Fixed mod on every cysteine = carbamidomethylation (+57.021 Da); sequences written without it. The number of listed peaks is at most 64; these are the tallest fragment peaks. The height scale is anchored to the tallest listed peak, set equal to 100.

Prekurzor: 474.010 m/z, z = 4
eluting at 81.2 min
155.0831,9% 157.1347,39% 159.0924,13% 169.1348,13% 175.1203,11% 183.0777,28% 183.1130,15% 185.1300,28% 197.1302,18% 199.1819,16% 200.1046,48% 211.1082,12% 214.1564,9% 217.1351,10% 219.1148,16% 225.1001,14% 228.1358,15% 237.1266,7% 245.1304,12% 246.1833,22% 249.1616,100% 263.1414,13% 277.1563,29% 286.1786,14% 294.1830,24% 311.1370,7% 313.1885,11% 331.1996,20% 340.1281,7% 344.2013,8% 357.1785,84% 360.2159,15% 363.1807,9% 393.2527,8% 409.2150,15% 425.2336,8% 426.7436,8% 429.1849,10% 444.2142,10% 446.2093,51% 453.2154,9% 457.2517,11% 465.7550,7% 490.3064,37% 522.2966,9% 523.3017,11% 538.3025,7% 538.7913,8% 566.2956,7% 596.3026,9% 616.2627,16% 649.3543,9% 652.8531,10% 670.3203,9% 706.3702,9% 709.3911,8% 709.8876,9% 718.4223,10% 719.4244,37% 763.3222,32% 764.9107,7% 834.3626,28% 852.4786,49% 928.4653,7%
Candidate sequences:
1) YLAQLLDSHPQHPFVK - 99%
Mods: none
Molecular formula: C89H133N23O23
Calculated monoisotopic mass: 1891.9945 Da
Explained intensity: 32%
Bond coverage: 9 of 15
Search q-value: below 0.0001
Protein: Coatomer subunit epsilon (COPE, D2Y4R6)
Measured neutral mass: 1892.011 Da
Residues whose order the peaks leave open: Y1-L2, A3-Q4, S8-H9, P10-H12, V15-K16
Identified fragments:
197.1302: y3^2+
246.1833: y2
249.1616: a2
277.1563: b2
313.1885: int(LAQ)
340.1281: int(DSH)
344.2013: int(PFV)
363.1807: int(HPQ)
393.2527: y3
426.7436: y7^2+
453.2154: int(LDSH)
490.3064: y4
538.7913: y9^2+
596.3026: y10^2+
652.8531: y11^2+
706.3702: int(PQHPFV)
709.3911: y12^2+
709.8876: y12^2+ isotope
764.9107: y13-17^2+
852.4786: y7

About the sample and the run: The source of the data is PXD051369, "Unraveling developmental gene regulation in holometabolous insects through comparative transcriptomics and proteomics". Source species: Bombyx mori. Recorded for this sample: material: whole animal; time: egg, freshly laid (white); stage: egg. The protease used was trypsin. Instrument: Orbitrap Exploris 480, HCD.